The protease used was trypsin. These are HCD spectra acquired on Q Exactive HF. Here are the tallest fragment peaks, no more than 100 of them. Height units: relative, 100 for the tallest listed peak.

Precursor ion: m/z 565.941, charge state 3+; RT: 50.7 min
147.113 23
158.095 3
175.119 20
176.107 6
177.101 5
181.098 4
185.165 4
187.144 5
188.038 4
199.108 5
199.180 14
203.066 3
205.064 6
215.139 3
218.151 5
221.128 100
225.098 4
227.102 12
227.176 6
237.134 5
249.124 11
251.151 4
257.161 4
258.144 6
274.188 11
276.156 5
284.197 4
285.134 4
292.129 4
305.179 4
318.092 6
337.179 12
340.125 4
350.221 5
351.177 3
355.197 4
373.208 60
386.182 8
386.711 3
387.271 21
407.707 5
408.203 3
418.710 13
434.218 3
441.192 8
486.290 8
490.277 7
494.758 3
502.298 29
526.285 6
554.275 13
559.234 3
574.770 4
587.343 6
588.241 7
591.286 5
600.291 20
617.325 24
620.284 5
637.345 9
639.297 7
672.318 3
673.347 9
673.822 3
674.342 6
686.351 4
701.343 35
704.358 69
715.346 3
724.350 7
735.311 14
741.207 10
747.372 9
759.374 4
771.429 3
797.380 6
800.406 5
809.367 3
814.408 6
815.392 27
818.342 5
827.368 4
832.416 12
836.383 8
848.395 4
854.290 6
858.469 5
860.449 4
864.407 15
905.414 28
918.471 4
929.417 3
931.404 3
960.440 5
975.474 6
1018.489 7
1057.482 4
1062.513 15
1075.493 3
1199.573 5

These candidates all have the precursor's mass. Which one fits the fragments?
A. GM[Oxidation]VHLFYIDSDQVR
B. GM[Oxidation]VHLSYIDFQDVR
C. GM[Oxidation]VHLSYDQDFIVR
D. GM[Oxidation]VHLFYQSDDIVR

D - GM[Oxidation]VHLFYQSDDIVR.

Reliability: 99%
Interpreted peaks: y1-NH3+ (158.095), y1+ (175.119), b2+ (205.064), y2-NH3+ (257.161), y2+ (274.188), int(SDD) (318.092), int(VHL) (350.221), b6++ (351.177), y3+ (387.271), y7-H2O++ (407.707), y7-NH3++ (408.203), b4+ (441.192), b5-CH4SO+ (490.277), y4+ (502.298), b5+ (554.275), y5+ (617.325), b6-CH4SO+ (637.345), a6+ (673.347), y6-H2O+ (686.351), b6+ (701.343), y6+ (704.358), b7-CH4SO+ (800.406), y7-H2O+ (814.408), y7-NH3+ (815.392), y7+ (832.416), b7+ (864.407)